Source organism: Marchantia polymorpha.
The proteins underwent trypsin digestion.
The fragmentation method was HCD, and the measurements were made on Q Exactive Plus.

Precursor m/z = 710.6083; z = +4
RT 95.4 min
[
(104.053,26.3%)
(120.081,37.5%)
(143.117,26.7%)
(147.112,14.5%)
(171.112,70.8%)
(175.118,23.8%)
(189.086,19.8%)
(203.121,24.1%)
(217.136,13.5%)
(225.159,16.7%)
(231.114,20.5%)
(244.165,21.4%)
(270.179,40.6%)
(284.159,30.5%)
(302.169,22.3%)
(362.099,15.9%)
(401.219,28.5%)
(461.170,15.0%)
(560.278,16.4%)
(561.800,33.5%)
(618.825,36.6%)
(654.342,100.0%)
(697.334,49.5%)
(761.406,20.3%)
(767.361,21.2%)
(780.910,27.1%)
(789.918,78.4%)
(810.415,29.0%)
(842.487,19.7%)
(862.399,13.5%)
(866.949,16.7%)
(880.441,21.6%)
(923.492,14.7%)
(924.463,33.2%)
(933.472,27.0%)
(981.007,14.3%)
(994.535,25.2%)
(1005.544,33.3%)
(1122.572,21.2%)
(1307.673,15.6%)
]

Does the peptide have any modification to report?
The answer is no.

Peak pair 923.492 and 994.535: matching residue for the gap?
The interval measures 71.043 and matches alanine (A), residue mass 71.037.

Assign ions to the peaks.
175.12 is y1 +R, 560.28 is y5, 697.33 is y6 +H, 810.42 is y7 +L, 923.49 is y8 +L, 994.54 is y9 +A, 561.80 is y11++ +GA, 618.83 is y12++ +N, 1307.67 is y13 +A, 654.34 is y13++, 761.41 is y15++ +TI, 789.92 is y16++ +G, 933.47 is y19++ +DTA, 171.11 is b2 +VA, 270.18 is b3 +V, 401.22 is b4 +M, 780.91 is y16-H2O++, 866.95 is y18-H2O++, 924.46 is y19-H2O++, 981.01 is y20-H2O++, 143.12 is a2, 203.12 is int. VM-CO, 231.11 is int. VM, 362.10 is int. DDM, 461.17 is int. MVDD, 104.05 is immonium M

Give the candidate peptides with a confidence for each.
VAVMVDDMIDTAGTIANGAALLHQEGAR (confidence 0.99)